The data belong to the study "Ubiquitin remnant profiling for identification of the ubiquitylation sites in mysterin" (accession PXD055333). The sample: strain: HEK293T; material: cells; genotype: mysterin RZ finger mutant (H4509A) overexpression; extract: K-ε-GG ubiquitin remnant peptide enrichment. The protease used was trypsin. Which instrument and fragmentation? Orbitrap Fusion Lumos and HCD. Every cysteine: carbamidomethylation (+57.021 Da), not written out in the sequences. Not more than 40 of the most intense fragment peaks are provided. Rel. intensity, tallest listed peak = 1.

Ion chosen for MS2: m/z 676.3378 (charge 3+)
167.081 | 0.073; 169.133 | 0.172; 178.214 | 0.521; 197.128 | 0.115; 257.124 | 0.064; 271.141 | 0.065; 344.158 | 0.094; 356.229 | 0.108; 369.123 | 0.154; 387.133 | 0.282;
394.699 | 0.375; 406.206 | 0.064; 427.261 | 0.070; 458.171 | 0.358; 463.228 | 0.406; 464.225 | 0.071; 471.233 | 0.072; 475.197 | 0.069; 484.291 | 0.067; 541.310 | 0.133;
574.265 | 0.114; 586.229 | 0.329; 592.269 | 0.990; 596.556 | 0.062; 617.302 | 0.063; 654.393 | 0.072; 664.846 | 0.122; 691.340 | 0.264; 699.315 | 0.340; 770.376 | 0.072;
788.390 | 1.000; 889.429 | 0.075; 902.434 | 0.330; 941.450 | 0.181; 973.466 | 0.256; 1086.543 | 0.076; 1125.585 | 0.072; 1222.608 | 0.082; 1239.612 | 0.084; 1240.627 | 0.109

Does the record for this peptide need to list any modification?
Affirmative: cyclisation to pyroglutamate on the N-terminus and a diglycine remnant of ubiquitin on K8.

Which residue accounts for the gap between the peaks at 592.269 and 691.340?
The spacing comes out at 99.071. That corresponds to valine (V), residue mass 99.068.

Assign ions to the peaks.
406.206 y4, 463.228 y5 +G, 592.269 y6 +E, 691.340 y7 +V, 788.390 y8 +P, 394.699 y8++, 902.434 y9 +N, 973.466 y10 +A, 1086.543 y11 +I, 664.846 y12++ +K[GG], 387.133 b4, 458.171 b5 +A, 586.229 b6 +Q, 699.315 b7 +I, 941.450 b8 +K[GG], 471.233 b8++, 1125.585 b10 +IA, 1239.612 b11 +N, 574.265 y6-H2O, 770.376 y8-H2O, 369.123 b4-H2O, 889.429 b17-H2O++, 169.133 internal-PV-CO, 197.128 internal-PV, 257.124 internal-GAQ, 344.158 internal-SGAQ, 356.229 internal-IK[GG], 484.291 internal-QIK[GG], 541.310 internal-K[GG]IAN

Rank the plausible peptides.
[Gln->pyro-Glu]-QMSGAQIK[GG]IANPVEGSSGR
Match confidence: very strong

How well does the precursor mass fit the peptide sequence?
Computed m/z 676.3373, giving +0.7 ppm error.

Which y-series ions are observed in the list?
y4, y5, y6, y7, y8, y9, y10, y11 and y12.